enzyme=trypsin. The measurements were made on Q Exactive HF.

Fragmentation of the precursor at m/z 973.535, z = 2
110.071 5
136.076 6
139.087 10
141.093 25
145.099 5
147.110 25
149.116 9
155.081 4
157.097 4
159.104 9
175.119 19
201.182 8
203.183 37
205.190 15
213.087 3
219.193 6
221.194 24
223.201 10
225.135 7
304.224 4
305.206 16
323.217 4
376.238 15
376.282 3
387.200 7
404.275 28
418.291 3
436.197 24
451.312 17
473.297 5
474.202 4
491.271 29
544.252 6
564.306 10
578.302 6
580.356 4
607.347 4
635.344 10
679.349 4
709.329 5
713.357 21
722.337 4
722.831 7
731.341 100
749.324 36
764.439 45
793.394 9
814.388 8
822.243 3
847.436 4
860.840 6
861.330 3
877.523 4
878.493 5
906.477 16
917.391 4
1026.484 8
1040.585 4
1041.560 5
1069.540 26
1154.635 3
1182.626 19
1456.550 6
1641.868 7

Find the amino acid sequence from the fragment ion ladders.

The precursor sits at m/z 973.535 with charge 2+, so the neutral mass is 1945.055 Da.

With water plus a proton (19.018) as the starting point, the y ladder from the C-terminus reads:
y1 451.312: +432.294 = K(+304.21)
y2 580.356: +129.044 = E
y4 764.439: +184.083 = possibly P + S (order not shown)
y5 877.523: +113.084 = L/I
y6 1040.585: +163.062 = Y
Going from the last y ion to the whole peptide (MH+): 905.48 = residues not identified by this step

The b ladder begins at 1.007 (a proton) and is read from the N-terminus:
b2 491.271: +490.264 = possibly A + D, or E + G, after taking off the terminal +304.21 (order not shown)
b3 578.302: +87.031 = S
b4 679.349: +101.047 = T
b(n) 793.394: +114.045 = a mass that would fit N, or G + G
b(n) 906.477: +113.083 = L/I
b(n) 1069.540: +163.063 = Y
b(n) 1182.626: +113.086 = L/I

Combined: <gap 490.264>ST<gap 114.045>LYL<gap 184.083>EK(itraq8). These steps give only the mass of each gap. L stands for leucine or isoleucine, which have the same mass.

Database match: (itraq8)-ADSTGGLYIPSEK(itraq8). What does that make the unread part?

(itraq8)-AD accounts for the 490.264 gap (calc. 490.269).
GG accounts for the 114.045 gap (calc. 114.043).
PS accounts for the 184.083 gap (calc. 184.085).
Whole peptide: calculated 1945.062 Da, measured 1945.055.

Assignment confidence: confident
Fragment ions: [(451.312, "y1"), (580.356, "y2"), (764.439, "y4"), (877.523, "y5"), (1040.585, "y6"), (491.271, "b2"), (578.302, "b3"), (679.349, "b4"), (793.394, "b6"), (906.477, "b7"), (1069.540, "b8"), (1182.626, "b9"), (136.076, "imm Y")]